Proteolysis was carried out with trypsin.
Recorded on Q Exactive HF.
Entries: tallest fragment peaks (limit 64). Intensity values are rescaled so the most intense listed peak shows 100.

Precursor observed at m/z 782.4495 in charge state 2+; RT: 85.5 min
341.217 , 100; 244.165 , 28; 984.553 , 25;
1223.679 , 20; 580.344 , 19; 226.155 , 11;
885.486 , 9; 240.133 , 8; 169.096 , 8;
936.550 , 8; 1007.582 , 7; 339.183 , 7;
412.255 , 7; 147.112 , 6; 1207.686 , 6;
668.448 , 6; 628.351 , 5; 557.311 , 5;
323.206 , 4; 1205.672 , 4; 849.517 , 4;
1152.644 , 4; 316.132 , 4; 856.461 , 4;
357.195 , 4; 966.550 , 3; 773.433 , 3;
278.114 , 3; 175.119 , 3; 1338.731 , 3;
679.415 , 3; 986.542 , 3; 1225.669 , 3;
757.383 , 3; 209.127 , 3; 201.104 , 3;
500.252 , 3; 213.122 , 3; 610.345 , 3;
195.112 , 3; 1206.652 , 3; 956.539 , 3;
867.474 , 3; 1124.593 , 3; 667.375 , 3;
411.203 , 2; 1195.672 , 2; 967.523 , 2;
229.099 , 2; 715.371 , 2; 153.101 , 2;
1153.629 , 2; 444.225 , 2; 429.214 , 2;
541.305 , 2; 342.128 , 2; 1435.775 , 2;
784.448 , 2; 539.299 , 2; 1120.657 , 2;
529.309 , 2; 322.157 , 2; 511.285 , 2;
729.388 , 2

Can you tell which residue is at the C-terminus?
That is lysine (K).

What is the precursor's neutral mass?
From (m/z − 1.00728) × 2 we get 1562.884 Da.

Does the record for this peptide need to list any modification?
No, none.

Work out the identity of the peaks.
147.112 [y1 +K], 244.165 [y2 +P], 341.217 [y3 +P], 412.255 [y4 +A], 580.344 [y6 +PA], 679.415 [y7 +V], 849.517 [y9 +GL], 936.550 [y10 +S], 1007.582 [y11 +A], 1120.657 [y12 +L], 1338.731 [y14 +MS], 226.155 [b2 +KP], 357.195 [b3 +M], 444.225 [b4 +S], 557.311 [b5 +L], 628.351 [b6 +A], 715.371 [b7 +S], 885.486 [b9 +GL], 984.553 [b10 +V], 541.305 [b11^2+ +P], 1152.644 [b12 +A], 1223.679 [b13 +A], 323.206 [y3-H2O], 209.127 [b2-NH3], 339.183 [b3-H2O], 539.299 [b5-H2O], 610.345 [b6-H2O], 867.474 [b9-H2O], 966.550 [b10-H2O], 967.523 [b10-NH3], 1205.672 [b13-H2O], 1206.652 [b13-NH3], 773.433 [p-H2O^2+], 169.096 [int(PA)], 195.112 [int(PP)], 201.104 [int(PM-CO)], 229.099 [int(PM)], 240.133 [int(PAA)], 316.132 [int(PMS)], 429.214 [int(PMSL)], 500.252 [int(PMSLA)]

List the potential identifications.
KPMSLASGLVPAAPPK
P(correct): 99%

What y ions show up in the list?
y1, y2, y3, y4, y6, y7, y9, y10, y11, y12 and y14.

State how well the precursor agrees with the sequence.
The calculated m/z comes out at 782.4500, for an error of -0.6 ppm.